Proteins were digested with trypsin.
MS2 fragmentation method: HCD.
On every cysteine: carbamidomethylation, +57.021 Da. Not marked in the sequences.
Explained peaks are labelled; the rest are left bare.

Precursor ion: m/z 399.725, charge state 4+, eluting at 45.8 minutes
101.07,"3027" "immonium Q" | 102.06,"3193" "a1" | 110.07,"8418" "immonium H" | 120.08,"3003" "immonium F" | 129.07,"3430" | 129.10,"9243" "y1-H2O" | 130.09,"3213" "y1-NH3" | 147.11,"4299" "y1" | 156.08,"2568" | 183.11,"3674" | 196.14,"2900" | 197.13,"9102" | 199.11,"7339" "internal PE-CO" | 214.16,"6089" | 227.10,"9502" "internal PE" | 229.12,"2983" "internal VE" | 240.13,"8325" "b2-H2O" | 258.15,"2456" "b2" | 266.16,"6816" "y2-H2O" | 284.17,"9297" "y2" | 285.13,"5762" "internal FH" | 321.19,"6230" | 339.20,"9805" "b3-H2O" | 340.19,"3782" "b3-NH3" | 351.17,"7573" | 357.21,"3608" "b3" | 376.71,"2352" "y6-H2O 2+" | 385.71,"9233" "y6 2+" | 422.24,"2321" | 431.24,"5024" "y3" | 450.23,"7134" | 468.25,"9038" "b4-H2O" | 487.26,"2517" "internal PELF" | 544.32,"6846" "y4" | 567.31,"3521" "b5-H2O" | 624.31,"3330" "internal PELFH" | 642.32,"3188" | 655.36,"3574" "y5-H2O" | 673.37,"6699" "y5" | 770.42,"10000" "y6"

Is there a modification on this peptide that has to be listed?
Negative.

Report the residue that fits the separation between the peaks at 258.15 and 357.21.
Observed 99.06, residue mass 99.07, matched to valine (V).

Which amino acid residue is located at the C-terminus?
Lysine, written K.

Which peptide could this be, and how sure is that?
EKVEVQLPELFHK (prob. 99%)

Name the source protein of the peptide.
Voltage-gated potassium channel subunit beta-2 (KCNAB2, Q13303, Homo sapiens), residues 223 to 235 (shared; other genes: 2).